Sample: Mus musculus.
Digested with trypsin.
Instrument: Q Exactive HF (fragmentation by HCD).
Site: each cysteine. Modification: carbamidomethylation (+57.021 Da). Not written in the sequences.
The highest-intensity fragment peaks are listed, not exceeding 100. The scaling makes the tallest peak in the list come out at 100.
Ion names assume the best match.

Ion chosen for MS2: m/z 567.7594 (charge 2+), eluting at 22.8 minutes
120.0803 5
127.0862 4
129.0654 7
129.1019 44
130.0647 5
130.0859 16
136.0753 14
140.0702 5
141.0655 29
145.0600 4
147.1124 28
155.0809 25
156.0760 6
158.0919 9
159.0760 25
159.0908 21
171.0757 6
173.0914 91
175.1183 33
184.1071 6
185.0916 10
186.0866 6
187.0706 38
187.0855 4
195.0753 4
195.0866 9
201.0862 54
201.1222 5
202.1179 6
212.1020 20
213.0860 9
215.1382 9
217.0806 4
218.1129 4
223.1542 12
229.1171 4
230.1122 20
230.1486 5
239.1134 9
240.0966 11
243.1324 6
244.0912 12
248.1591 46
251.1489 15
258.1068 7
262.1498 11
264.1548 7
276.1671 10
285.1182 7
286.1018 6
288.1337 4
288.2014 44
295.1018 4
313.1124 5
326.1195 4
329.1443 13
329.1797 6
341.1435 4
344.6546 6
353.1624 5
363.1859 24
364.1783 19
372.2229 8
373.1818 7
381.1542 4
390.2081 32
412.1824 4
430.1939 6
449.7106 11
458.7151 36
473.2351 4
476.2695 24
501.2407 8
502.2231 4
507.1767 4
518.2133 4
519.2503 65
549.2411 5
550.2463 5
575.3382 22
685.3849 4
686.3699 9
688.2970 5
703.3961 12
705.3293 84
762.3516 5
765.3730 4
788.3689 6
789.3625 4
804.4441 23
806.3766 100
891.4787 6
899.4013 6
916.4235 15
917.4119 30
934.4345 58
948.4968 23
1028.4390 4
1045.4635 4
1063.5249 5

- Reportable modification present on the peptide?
  Negative.

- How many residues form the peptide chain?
  Peptide length = 9 residues.

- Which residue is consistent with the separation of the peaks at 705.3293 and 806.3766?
  Peak-to-peak difference 101.0473; matches threonine (T), residue mass 101.0477.

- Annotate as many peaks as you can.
  y1+ +R 175.1183, y2+ +T 276.1671, y3+ +N 390.2081, y4+ +E 519.2503, y5+ +W 705.3293, y6+ +T 806.3766, y7+ +Q 934.4345, b2+ +AE 201.0862, b3+ +Q 329.1443, b4+ +T 430.1939, y1-NH3+ 158.0919, y3-NH3+ 373.1818, y4-H2O+ 501.2407, y4-NH3+ 502.2231, y5-NH3+ 688.2970, y5-NH3++ 344.6546, y6-H2O+ 788.3689, y7-H2O+ 916.4235, y7-NH3+ 917.4119, y7-H2O++ 458.7151, y8-H2O+ 1045.4635, b4-H2O+ 412.1824, a2+ 173.0914, QT-CO internal 202.1179, QT-H2O internal 212.1020, QT internal 230.1122, EQ-H2O internal 240.0966, EQ internal 258.1068, TW internal 288.1337, imm(W) 159.0908

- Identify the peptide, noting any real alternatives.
  AEQTWENTR
Match confidence: confident
Likely interfering peptide: ADGSTQVIDTK, charge 2, m/z 567.78; its peaks: y1+ 147.1124, b2+ 187.0706, b3+ 244.0912, y2+ 248.1591, y3+ 363.1859, y4+ 476.2695, y5+ 575.3382, y6+ 703.3961, y7+ 804.4441, y8+ 891.4787, y9+ 948.4968, y10+ 1063.5249